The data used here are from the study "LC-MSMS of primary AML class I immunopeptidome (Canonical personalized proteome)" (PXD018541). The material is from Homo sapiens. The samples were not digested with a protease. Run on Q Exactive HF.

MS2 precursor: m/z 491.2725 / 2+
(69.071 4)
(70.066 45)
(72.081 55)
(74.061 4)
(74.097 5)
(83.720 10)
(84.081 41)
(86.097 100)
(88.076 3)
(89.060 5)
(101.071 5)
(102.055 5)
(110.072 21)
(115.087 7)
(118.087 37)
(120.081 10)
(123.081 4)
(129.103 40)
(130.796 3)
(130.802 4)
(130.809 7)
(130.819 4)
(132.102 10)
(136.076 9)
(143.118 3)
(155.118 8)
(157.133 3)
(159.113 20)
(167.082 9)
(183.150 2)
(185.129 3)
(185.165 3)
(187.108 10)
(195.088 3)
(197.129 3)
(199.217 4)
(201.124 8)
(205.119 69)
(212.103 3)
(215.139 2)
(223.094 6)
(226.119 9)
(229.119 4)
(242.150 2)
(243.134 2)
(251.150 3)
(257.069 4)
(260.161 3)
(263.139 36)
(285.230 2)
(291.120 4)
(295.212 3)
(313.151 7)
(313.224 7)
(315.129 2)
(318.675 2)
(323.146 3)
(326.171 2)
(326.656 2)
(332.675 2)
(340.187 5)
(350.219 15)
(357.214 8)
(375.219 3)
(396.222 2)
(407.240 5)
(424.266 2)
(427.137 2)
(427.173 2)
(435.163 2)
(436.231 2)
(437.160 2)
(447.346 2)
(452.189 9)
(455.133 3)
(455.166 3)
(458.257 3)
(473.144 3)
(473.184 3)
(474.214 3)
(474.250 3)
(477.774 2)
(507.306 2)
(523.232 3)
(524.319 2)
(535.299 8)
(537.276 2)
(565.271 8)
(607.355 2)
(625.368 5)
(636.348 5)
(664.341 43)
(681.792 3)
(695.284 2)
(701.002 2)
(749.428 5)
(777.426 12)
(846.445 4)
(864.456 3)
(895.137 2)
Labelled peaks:
118.087 → y1 +V
205.119 → y2 +S
350.219 → b3 +VLH
407.240 → b4 +G
535.299 → b5 +Q
664.341 → b6 +E
332.675 → b6++
777.426 → b7 +I
864.456 → b8 +S
187.108 → y2-H2O
846.445 → b8-H2O
185.165 → a2
507.306 → a5
636.348 → a6
749.428 → a7
195.088 → internal HG
201.124 → internal IS
215.139 → internal EI-CO
243.134 → internal EI
251.150 → internal LH
315.129 → internal GQE
323.146 → internal HGQ
436.231 → internal LHGQ
452.189 → internal HGQE
72.081 → Imm-V
86.097 → Imm-L/I
101.071 → Imm-Q
102.055 → Imm-E
110.072 → Imm-H
ID: VLHGQEISV (very strong, 99%)
Modified residues: none
Elemental formula: C43H72N12O14
Calculated mass: 980.5291 Da
Explained intensity: 50%
Bond coverage: 6 of 8
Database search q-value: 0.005
From protein: Zinc finger C3H1 domain-containing protein (ZFC3H1, O60293)
Position in protein: 1116-1124
Protein's organism: Homo sapiens
Precursor neutral mass: 980.530 Da
Order taken from the database: V1-H3